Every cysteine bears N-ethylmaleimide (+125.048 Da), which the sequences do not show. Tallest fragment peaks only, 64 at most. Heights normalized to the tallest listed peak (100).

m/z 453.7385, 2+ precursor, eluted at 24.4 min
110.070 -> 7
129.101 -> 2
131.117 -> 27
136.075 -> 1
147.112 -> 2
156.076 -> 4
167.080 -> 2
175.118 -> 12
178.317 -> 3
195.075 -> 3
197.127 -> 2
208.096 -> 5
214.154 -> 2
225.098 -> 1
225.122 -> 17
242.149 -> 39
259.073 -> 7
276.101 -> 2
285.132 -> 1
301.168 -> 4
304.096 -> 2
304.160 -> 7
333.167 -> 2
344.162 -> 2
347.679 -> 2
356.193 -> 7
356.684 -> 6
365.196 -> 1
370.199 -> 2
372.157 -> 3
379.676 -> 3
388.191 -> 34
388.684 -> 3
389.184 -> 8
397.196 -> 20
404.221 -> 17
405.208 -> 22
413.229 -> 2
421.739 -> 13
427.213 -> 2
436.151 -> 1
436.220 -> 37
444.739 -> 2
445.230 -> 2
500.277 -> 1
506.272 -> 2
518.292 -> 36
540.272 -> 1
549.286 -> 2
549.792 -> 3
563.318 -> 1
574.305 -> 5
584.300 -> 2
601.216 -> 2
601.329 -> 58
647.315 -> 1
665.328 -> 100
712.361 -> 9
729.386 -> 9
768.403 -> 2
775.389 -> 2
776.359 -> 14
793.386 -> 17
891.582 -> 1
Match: LQM[+15.9949]LTER [99%]
Elemental formula: C37H67N11O13S; Error: -1.8 ppm; Measured neutral mass: 905.462 Da; Order taken from the database: none
Marked peaks: 175.118 is y1+, 304.160 is y2+, 405.208 is y3+, 518.292 is y4+, 665.328 is y5+, 333.167 is y5++, 793.386 is y6+, 397.196 is y6++, 242.149 is b2+, 389.184 is b3+, 500.277 is y4-H2O+, 601.329 is y5-CH4SO+, 647.315 is y5-H2O+, 301.168 is y5-CH4SO++, 729.386 is y6-CH4SO+, 776.359 is y6-NH3+, 365.196 is y6-CH4SO++, 388.191 is y6-H2O++, 388.684 is y6-NH3++, 225.122 is b2-NH3+, 372.157 is b3-NH3+, 214.154 is a2+, 421.739 is p-CH4SO++, 276.101 is internal QM[+15.9949]

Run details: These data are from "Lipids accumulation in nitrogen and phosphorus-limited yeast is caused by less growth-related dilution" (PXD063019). The study covers Yarrowia lipolytica and Rhodotorula toruloides. The sample: strain: IFO0880; material: cells; method: label-free data-dependent acquisition, Orbitrap Fusion Lumos. The peptides come from proteins digested with trypsin. How were the ions fragmented? By HCD.